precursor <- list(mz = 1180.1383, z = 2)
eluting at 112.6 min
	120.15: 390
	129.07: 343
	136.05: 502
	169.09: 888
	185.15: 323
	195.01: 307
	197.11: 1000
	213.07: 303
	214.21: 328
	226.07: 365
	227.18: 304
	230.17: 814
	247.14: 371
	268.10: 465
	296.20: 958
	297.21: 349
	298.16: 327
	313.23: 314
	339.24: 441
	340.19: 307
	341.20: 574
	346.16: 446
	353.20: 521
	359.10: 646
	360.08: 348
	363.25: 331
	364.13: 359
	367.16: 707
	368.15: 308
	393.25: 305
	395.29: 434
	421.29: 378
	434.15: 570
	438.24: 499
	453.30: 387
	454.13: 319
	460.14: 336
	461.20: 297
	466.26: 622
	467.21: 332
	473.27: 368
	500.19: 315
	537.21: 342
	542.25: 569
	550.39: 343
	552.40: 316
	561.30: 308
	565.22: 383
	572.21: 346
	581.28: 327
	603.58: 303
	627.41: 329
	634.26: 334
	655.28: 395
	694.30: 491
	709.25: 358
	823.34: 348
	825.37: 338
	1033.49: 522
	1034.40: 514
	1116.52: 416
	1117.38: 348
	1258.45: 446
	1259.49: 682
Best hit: GLPVVVM[Oxidation]IFEPQPLELFATDK
Match confidence: 0.99
Alternative assignments: -
Mods: oxidation on M7; Formula: C111H175N23O31S; Matched intensity: 21%; Stretches of unproven order: G1-P3, M7-I8, F9-Q12, P13-L14, T19-K21
Matched peaks: 120.15 (immonium F) | 129.07 (y1-18) | 268.10 (b3) | 363.25 (y3) | 367.16 (b4) | 434.15 (y4) | 466.26 (b5) | 565.22 (b6) | 581.28 (y5) | 694.30 (y6) | 823.34 (y7) | 825.37 (b8) | 1033.49 (y9)

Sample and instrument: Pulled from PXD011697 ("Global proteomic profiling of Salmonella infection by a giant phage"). The sample originates from Salmonella phage SPN3US. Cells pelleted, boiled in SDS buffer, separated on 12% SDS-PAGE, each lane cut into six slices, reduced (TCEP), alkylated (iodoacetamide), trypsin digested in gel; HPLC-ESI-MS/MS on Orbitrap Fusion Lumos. Conditions of this sample: material: cells; medium: M9CA medium with glucose. Protease used: trypsin. Mass spectrometer used: Orbitrap Fusion Lumos. Fragments were measured at unit resolution, so match them within 0.5 m/z.